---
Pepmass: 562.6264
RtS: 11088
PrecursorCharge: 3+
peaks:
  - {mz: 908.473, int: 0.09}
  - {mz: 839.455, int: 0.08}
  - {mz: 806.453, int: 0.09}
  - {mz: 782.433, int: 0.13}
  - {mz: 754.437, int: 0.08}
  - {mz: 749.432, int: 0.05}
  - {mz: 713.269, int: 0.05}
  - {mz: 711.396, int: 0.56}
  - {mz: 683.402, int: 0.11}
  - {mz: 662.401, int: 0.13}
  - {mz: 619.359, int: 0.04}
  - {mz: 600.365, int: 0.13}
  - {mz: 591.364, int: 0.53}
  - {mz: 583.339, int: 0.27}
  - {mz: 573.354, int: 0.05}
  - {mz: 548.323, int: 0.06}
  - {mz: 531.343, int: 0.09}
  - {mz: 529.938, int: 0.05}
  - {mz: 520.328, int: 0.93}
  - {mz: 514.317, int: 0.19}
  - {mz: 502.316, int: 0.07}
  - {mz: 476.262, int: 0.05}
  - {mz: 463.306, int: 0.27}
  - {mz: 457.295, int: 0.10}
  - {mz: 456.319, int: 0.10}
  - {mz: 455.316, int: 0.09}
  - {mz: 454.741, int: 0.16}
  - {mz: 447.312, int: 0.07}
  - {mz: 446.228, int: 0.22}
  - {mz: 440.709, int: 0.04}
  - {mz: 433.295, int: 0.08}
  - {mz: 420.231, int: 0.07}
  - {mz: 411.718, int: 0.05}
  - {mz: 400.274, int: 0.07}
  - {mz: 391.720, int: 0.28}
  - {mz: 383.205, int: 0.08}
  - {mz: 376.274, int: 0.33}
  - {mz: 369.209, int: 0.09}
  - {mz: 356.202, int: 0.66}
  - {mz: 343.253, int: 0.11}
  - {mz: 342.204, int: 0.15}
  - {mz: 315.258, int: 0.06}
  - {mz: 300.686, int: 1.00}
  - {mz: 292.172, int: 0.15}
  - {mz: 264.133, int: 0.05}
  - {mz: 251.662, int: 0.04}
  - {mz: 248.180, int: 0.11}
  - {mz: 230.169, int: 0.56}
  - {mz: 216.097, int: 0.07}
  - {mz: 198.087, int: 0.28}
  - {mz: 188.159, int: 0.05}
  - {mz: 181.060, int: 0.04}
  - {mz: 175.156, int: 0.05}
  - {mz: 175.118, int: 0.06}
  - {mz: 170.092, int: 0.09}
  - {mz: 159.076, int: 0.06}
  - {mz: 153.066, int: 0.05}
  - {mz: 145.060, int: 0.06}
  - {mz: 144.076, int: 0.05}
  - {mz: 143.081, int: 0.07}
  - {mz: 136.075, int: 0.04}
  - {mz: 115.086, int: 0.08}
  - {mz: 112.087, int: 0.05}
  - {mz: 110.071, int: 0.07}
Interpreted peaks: 376.274 (y1) | 463.306 (y2) | 520.328 (y3) | 591.364 (y4) | 662.401 (y5) | 749.432 (y6) | 806.453 (y7) | 343.253 (b1) | 400.274 (b2) | 457.295 (b3) | 514.317 (b4) | 502.316 (y3-H2O) | 251.662 (y3-H2O++) | 573.354 (y4-H2O) | 583.339 (b5-H3PO4) | 711.396 (b6-H3PO4) | 782.433 (b7-H3PO4) | 839.455 (b8-H3PO4) | 315.258 (a1) | 115.086 (AA-CO internal) | 143.081 (AA internal) | 145.060 (GS internal) | 159.076 (SA internal) | 198.087 (AGS-H2O internal) | 216.097 (AGS internal) | 230.169 (cleaved tag)
Candidate sequences: {"[TMT6plex]-IGGGS[Phospho]QAGSAAGSK[TMT6plex]": "99%"}
PTMs: a TMT 6/10/11-plex tag on the N-terminus, phosphorylation on S5 and a TMT 6/10/11-plex tag on K14
Formula: C61[13C]8H119N18[15N]2O26P
Monoisotopic mass: 1684.8551 Da
Precursor error: +1.3 ppm
Intensity explained: 52%
Cleavages seen: 11 of 13
From protein: Cyclic nucleotide-binding domain-containing protein (CHLRE_07g354650v5, A0A2K3DLJ1)
Protein positions: 1111-1124
Species: Chlamydomonas reinhardtii
Observed mass: 1684.857 Da
Stretches of unproven order: S5-A7

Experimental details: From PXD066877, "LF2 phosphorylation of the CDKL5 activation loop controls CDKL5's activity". Sample organism: Chlamydomonas reinhardtii. Experimental condition: method: TMT 6-plex, Q Exactive Plus. The proteins had been digested by trypsin. Ions fragmented via HCD.